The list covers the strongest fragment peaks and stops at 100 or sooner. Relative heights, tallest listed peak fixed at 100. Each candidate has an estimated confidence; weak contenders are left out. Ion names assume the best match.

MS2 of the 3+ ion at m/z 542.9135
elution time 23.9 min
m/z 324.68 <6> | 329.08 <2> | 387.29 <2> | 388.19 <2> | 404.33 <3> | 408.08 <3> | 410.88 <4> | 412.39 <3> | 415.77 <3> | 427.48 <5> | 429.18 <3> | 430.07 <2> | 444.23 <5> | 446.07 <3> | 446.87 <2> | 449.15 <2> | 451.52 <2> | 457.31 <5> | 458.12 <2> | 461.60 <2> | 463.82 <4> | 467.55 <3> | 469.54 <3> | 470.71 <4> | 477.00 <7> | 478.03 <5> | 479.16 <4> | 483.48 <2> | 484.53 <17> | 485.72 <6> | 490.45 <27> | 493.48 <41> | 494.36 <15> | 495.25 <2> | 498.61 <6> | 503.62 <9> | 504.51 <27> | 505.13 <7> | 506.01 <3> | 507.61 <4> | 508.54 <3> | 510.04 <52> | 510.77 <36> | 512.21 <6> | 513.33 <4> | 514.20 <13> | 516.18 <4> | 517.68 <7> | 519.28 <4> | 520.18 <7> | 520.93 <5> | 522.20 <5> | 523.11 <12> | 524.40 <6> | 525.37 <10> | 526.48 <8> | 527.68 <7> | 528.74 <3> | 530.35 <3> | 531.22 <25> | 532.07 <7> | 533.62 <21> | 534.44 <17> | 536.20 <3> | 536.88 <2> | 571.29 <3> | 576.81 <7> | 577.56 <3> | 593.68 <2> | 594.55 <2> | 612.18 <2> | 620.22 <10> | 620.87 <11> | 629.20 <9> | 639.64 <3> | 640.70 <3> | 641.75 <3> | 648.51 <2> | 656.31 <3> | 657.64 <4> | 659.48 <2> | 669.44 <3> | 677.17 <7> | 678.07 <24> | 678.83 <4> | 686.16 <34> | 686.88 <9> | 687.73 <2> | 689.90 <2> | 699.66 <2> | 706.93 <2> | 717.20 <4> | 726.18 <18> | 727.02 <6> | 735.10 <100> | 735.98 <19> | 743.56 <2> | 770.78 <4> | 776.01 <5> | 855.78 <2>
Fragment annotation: 404.33 is y3; 620.22 is y10^2; 735.10 is y12^2; 514.20 is y13^3; 388.19 is b4; 686.16 is y12-H3PO4^2; 490.45 is b9^2 or y12^3; 678.07 is y11^2 or b13-H3PO4^2; 510.04 is parent-H3PO4^3
Top hit: SANDSTVHS[Phospho]PFTKR (prob. 0.98)
Modified residues: phosphorylation on S9
Elemental formula: C65H104N21O26P
Calculated mass: 1625.7199 Da
Mass error: -0.8 ppm
Explained intensity: 31%
Cleavages seen: 4 of 13
Precursor neutral mass: 1625.719 Da
Order not shown by the fragments: N3-D4, S5-F11, T12-R14

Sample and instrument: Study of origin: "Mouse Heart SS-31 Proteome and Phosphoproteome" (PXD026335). Sample origin: Mus musculus. Sample conditions: material: heart; extract: phosphopeptide enrichment (Fe-IMAC); method: LTQ Orbitrap Velos, CID ion trap MS/MS. Proteins were proteolysed with trypsin. The data were collected using CID fragmentation. Expect fragment mass errors of up to 0.5 m/z.